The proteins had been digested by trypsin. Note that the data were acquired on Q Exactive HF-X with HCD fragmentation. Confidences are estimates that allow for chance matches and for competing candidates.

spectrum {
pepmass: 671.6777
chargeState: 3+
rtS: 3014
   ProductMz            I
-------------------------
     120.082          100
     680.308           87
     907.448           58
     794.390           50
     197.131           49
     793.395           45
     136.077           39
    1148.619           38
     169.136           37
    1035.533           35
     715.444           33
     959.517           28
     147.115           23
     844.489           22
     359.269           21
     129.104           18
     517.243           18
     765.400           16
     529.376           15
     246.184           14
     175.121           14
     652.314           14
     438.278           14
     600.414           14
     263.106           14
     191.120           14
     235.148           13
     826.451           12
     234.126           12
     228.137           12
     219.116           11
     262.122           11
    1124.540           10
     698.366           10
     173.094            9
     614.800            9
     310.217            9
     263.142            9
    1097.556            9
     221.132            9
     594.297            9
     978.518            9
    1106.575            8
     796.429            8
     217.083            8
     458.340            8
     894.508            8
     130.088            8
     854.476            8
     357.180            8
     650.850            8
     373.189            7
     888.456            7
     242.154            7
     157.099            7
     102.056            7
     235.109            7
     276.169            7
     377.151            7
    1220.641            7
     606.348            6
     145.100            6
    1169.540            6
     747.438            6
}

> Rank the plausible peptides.
- RTDGSYINFDEN(deam)AAVIVK | 99%

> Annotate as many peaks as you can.
102.056 → imm. E
120.082 → imm. F
129.104 → y1-H2O
130.088 → y1-NH3
136.077 → imm. Y
147.115 → y1
217.083 → TD internal
228.137 → IN internal
234.126 → NF-CO internal
235.109 → FD-CO internal
242.154 → AAV internal
246.184 → y2
262.122 → NF internal
263.106 → FD internal
357.180 → N(deam)AAV internal
359.269 → y3
373.189 → b3
377.151 → NFD internal
458.340 → y4
517.243 → b5
529.376 → y5
600.414 → y6
652.314 → a6
680.308 → b6
715.444 → y7
765.400 → a7
793.395 → b7
844.489 → y8
959.517 → y9
1169.540 → b10
1220.641 → y11

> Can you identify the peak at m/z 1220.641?
At m/z 1220.641 the ion is y11, which denotes the last 11 residues (NFDENAAVIVK), charge 1+.

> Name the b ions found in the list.
b3, b5, b6, b7 and b10.

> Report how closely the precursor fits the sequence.
The expected m/z is 671.6690, making the error +13.0 ppm.